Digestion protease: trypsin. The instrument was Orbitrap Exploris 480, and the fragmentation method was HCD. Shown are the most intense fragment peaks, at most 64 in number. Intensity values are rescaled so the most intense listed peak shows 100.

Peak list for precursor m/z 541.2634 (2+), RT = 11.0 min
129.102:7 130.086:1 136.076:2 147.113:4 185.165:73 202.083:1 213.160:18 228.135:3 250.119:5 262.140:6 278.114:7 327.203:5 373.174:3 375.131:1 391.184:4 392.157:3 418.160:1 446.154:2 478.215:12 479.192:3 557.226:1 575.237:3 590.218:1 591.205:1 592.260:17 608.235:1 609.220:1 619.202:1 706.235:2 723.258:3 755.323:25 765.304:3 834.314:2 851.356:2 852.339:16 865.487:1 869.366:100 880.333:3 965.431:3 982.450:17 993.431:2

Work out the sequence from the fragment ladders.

With a charge of 2+, the precursor at m/z 541.2634 amounts to 1080.512 Da as a neutral molecule.

y-ion series, C-terminus onward, starting at 19.018 (water plus a proton):
y1 147.113: +128.095 = K
y2 262.140: +115.027 = D
y3 391.184: +129.044 = E
y4 478.215: +87.031 = S
y5 592.260: +114.045 = N
y6 755.323: +163.063 = Y
y7 869.366: +114.043 = N
y8 982.450: +113.084 = L/I
Step from the final y ion to the whole peptide (MH+): 99.07 = V

b series read N-terminus first; origin at a proton (1.007):
b2 213.160: +212.153 = a mass that would fit L/I + V
b3 327.203: +114.043 = N

The peptide in the match is VINYNSEDK, at 1080.509 Da by calculation. These steps cannot tell L from I.

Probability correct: 0.99
Assigned peaks: y1 +K at 147.11; y2 +D at 262.14; y3 +E at 391.18; y4 +S at 478.22; y5 +N at 592.26; y6 +Y at 755.32; y7 +N at 869.37; y8 +I at 982.45; b2 +VI at 213.16; b3 +N at 327.20; y1-H2O at 129.10; y1-NH3 at 130.09; y3-H2O at 373.17; y5-NH3 at 575.24; y7-H2O at 851.36; y7-NH3 at 852.34; y8-NH3 at 965.43; a2 at 185.17; internal NS at 202.08; internal IN at 228.14; internal NY-CO at 250.12; internal NY at 278.11; internal NYN at 392.16; internal NSED at 446.15; internal NYNS at 479.19; Imm-Y at 136.08